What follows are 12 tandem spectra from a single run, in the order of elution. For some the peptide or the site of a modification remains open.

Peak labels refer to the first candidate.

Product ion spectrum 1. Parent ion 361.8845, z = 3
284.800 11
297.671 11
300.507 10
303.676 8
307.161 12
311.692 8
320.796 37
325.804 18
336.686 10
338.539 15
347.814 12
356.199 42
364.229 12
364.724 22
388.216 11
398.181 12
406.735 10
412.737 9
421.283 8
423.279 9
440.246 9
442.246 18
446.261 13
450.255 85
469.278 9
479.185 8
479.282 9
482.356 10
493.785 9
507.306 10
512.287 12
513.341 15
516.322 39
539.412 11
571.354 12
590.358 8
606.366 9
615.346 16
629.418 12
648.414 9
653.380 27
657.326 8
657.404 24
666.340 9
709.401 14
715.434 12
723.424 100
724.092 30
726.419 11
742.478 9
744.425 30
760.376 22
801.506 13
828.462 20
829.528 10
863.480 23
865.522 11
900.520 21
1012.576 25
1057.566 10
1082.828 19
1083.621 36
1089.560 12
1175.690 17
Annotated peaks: -
Plausible peptides: unassigned

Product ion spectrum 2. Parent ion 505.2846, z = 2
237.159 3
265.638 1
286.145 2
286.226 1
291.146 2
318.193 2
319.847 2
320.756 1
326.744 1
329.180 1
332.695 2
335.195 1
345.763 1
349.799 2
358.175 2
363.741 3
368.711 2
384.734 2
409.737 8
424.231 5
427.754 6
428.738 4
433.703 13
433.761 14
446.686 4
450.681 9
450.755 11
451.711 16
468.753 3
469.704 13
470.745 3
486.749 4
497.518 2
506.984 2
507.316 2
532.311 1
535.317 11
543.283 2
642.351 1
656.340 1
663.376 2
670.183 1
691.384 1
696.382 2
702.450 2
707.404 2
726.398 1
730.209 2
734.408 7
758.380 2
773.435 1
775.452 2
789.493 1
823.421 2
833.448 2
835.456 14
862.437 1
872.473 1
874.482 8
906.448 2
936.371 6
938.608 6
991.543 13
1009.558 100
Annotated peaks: -
Plausible peptides: no reliable match

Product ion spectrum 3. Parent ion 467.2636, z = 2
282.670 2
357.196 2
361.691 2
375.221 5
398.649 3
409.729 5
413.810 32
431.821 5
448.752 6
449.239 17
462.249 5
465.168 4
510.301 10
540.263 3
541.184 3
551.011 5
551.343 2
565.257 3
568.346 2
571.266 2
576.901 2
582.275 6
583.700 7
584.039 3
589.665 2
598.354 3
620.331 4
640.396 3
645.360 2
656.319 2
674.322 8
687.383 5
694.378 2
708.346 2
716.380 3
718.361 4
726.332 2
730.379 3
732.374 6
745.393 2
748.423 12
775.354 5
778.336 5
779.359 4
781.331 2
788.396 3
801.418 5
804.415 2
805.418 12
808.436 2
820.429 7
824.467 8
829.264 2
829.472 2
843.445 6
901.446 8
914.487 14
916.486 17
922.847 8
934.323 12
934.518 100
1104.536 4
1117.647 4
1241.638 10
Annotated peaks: -
Plausible peptides: unassigned

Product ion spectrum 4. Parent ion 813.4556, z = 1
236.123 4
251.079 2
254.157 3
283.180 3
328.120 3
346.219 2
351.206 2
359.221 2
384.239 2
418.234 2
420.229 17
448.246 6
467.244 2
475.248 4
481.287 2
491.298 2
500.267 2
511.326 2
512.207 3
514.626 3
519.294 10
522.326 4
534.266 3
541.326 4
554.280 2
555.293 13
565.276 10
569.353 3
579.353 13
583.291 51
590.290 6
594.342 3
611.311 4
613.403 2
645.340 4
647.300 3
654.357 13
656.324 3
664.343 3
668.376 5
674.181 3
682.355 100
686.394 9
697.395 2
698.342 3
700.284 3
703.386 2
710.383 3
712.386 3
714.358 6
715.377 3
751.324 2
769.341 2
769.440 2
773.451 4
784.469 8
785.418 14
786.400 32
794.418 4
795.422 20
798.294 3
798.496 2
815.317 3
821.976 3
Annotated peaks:
359.22 y3+
554.28 b7+
664.34 b8-H2O+
682.36 b8+
714.36 y8+
795.42 precursor-H2O+
Plausible peptides: {"VPGGGSVQI": "90%"}
Backbone bonds with an ion: 4 of 8 | Order not fixed by the main ion series: P2-S6

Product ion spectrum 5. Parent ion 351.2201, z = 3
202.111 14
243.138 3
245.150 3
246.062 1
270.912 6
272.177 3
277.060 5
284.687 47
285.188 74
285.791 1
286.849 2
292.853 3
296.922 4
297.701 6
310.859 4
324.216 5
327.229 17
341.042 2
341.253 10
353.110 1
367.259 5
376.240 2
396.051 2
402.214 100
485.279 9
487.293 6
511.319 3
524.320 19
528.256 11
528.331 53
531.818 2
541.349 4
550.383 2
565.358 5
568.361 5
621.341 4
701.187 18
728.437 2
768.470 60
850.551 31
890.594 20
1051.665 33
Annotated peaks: -
Plausible peptides: unknown

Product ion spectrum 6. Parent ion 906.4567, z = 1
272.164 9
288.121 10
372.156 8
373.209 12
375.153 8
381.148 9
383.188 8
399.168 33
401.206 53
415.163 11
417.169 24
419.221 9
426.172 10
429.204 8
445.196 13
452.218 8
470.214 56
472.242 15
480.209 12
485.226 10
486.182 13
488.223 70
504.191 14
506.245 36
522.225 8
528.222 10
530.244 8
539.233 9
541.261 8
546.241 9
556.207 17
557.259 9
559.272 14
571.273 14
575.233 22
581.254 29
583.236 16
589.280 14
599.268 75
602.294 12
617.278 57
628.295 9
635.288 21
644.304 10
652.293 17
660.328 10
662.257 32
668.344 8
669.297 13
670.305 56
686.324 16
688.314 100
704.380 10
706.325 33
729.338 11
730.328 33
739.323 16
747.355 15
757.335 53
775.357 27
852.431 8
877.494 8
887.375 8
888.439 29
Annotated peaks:
272.16 b3+
288.12 int. AES
373.21 a4+
375.15 int. SEAS
383.19 b4-H2O+
401.21 b4+
419.22 y4+
470.21 b5-H2O+
488.22 b5+
506.25 y5+
589.28 a6+
599.27 b6-H2O+
617.28 b6+
635.29 y6+
660.33 a7+
670.31 b7-H2O+
688.31 b7+
706.33 y7+
747.36 a8+
757.34 b8-H2O+
775.36 b8+
888.44 precursor-H2O+
Plausible peptides: {"SLAESEASL": "95%"}
Backbone bonds with an ion: 7 of 8 | Order not fixed by the main ion series: S1-L2

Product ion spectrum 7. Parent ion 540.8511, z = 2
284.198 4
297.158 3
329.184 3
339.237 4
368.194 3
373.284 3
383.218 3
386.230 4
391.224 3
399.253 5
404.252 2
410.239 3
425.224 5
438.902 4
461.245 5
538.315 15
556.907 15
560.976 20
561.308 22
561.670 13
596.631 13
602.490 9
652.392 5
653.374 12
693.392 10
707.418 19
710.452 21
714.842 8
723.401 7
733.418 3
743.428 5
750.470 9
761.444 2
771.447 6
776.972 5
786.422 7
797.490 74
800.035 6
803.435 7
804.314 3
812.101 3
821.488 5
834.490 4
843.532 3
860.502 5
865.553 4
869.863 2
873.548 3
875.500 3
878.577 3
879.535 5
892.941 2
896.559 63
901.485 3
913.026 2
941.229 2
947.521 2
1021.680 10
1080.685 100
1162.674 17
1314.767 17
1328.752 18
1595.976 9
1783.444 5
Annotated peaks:
284.20 b3+
373.28 y3+
399.25 y7++
710.45 y6+
797.49 y7+
821.49 b8+
879.54 y8-NH3+
896.56 y8+
1080.69 precursor+
Plausible peptides: {"ALVSSLHLLK": "80%"}

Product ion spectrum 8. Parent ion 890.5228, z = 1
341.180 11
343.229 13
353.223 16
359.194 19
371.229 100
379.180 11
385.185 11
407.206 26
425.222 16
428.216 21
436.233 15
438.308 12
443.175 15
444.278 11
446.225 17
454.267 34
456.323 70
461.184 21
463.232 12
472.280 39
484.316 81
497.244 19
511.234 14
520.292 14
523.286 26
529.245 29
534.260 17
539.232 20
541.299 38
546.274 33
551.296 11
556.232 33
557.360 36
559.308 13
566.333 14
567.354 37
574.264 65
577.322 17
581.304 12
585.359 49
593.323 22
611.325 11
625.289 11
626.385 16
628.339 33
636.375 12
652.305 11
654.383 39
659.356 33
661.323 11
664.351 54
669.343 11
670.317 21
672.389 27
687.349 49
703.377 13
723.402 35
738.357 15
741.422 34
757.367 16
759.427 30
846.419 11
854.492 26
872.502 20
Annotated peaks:
343.23 a4+
353.22 b4-H2O+
359.19 int. SGIT
371.23 b4+
407.21 y4+
456.32 a5+
484.32 b5+
520.29 y5+
557.36 a6+
559.31 y6-H2O+
567.35 b6-H2O+
577.32 y6+
585.36 b6+
654.38 b7-H2O+
664.35 y7+
672.39 b7+
741.42 b8-H2O+
759.43 b8+
872.50 precursor-H2O+
Plausible peptides: {"ILSGITSSL": "90%"}
Backbone bonds with an ion: 7 of 8 | Order not fixed by the main ion series: none

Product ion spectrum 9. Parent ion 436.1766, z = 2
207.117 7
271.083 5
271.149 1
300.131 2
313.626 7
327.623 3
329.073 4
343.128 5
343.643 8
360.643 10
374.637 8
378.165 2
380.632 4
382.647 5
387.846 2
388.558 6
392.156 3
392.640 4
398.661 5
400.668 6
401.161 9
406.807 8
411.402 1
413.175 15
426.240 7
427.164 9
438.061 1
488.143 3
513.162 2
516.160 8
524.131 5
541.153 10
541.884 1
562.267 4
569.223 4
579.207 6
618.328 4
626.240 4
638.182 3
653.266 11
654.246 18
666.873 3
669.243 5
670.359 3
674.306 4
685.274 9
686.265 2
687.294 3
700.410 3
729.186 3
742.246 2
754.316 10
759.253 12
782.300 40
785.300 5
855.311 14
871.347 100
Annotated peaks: -
Plausible peptides: not identified

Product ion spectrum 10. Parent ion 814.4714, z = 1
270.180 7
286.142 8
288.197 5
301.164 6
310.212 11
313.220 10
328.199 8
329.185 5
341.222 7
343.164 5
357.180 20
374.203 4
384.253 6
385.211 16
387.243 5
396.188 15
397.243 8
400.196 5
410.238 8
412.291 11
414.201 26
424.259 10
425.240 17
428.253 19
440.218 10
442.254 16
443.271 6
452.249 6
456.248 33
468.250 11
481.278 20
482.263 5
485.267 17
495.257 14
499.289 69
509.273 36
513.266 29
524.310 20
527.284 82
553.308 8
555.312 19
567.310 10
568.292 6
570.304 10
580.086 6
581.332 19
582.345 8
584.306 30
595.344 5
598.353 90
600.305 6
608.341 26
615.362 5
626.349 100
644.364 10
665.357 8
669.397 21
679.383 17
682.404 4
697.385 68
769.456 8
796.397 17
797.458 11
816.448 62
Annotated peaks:
270.18 y3-H2O+
286.14 int. DGL
288.20 y3+
329.19 a4+
341.22 int. GLVA
357.18 b4+
385.21 int. DGLV
396.19 b5-H2O+
414.20 b5+
499.29 a6+
509.27 b6-H2O+
527.28 b6+
555.31 y6-H2O+
598.35 a7+
608.34 b7-H2O+
626.35 b7+
644.36 y7+
669.40 a8+
679.38 b8-H2O+
697.39 b8+
797.46 precursor-NH3+
Plausible peptides: {"GLADGLVAV": "90%"}
Backbone bonds with an ion: 6 of 8 | Order not fixed by the main ion series: G1-L2, A3-D4

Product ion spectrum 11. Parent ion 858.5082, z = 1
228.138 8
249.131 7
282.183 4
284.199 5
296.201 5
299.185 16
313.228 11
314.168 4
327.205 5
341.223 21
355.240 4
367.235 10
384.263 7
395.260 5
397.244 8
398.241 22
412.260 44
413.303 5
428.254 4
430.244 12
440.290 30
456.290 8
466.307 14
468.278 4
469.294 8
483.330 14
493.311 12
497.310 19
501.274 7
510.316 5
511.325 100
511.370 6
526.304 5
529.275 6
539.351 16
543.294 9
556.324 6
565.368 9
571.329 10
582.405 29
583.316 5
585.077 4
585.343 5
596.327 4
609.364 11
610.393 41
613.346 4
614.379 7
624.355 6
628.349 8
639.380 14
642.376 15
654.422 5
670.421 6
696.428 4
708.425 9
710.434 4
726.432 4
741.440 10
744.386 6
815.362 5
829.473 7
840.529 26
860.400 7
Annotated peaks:
228.14 int. AGV
249.13 y2+
284.20 b3+
313.23 a4+
327.21 int. GVAV
341.22 b4+
440.29 b5+
483.33 a6+
493.31 b6-H2O+
511.33 b6+
582.41 a7+
610.39 b7+
741.44 b8+
840.53 precursor-H2O+
Plausible peptides: {"VLAGVAVMV": "95%"}
Backbone bonds with an ion: 6 of 8 | Order not fixed by the main ion series: V1-A3

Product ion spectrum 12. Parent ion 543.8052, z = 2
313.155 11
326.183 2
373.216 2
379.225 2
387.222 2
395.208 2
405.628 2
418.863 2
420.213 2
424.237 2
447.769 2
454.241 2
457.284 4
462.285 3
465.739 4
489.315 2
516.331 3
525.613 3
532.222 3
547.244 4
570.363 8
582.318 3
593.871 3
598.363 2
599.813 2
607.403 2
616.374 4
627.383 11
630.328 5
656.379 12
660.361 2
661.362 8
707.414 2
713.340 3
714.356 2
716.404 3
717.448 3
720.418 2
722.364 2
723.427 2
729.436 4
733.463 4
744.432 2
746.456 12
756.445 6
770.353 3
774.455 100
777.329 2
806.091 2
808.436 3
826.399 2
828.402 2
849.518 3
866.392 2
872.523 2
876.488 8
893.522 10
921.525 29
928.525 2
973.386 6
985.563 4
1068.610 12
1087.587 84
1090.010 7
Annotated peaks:
313.16 y2+
326.18 b4-H2O+
457.28 b5+
570.36 b6+
627.38 b7+
630.33 y5+
746.46 a8+
756.45 b8-H2O+
774.46 b8+
893.52 a9+
921.53 b9+
928.53 y8+
985.56 y9+
Plausible peptides: {"TGGKILGFFF": "98%"}
Backbone bonds with an ion: 7 of 9 | Order not fixed by the main ion series: G3-I5

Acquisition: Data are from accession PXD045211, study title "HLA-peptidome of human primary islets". The sample was obtained from Homo sapiens. Islets lysed by bead beating in IGEPAL buffer; HLA-I complexes immunoprecipitated with W6/32 beads, peptides acid-eluted, 5 kDa filtered, C18 cleaned; nanoElute Aurora C18 60 min gradient on timsTOF SCP, DDA-PASEF. Experimental condition: material: pancreatic islets; clinical group: non-diabetic donor; treatment: none (untreated); extract: HLA class I-bound peptides (W6/32 immunoprecipitation). Proteolytic digestion was not part of the sample preparation. The data come from timsTOF SCP.